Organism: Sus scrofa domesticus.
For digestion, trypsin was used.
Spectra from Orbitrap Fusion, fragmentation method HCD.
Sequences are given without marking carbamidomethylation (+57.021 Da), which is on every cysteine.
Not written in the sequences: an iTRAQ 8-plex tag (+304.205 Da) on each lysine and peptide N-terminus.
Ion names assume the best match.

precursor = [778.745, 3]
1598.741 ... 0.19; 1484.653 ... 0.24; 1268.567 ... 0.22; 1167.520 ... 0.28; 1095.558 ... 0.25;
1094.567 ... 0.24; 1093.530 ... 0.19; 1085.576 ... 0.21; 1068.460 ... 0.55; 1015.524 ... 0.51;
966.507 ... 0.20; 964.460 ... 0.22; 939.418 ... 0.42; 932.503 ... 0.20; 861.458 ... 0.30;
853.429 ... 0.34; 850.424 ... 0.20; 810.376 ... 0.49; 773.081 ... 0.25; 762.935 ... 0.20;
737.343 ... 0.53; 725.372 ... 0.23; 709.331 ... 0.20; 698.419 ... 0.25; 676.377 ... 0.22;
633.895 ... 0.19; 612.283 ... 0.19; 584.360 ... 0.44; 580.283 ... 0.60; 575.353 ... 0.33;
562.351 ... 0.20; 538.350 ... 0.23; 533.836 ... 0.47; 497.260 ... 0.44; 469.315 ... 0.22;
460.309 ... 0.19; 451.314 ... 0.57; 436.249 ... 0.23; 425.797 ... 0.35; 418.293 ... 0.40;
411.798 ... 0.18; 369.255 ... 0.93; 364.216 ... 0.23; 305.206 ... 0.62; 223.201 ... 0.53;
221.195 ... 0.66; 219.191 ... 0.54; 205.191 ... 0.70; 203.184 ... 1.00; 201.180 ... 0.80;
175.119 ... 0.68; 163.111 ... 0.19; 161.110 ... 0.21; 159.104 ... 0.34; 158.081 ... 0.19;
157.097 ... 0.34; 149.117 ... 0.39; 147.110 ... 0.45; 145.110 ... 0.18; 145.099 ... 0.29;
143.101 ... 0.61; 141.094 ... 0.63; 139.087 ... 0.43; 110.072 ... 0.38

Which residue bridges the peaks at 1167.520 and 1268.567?
The residue matching the gap of 101.047 is threonine (T), residue mass 101.048.

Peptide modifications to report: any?
No, none to report.

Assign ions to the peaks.
175.119: y1, 369.255: b1^2, 425.797: b2^2, 460.309: b3-H2O^2, 469.315: b3^2, 533.836: b4^2, 575.353: b5-H2O^2, 580.283: y5, 584.360: b5^2, 633.895: b6^2, 698.419: b7^2, 709.331: y6, 762.935: b8^2, 773.081: p-NH3^3, 810.376: y7, 939.418: y8, 1068.460: y9, 1167.520: y10, 1268.567: y11, 1484.653: y13

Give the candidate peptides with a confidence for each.
KLSETVEETEGNSFR [confident, 99%]

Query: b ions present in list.
b1, b2, b3, b4, b5, b6, b7 and b8.

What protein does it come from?
Titin (A0A480SN35), residues 3721 to 3735 (not unique: other genes encoding it, 4).

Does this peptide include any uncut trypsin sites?
1 found, after K1.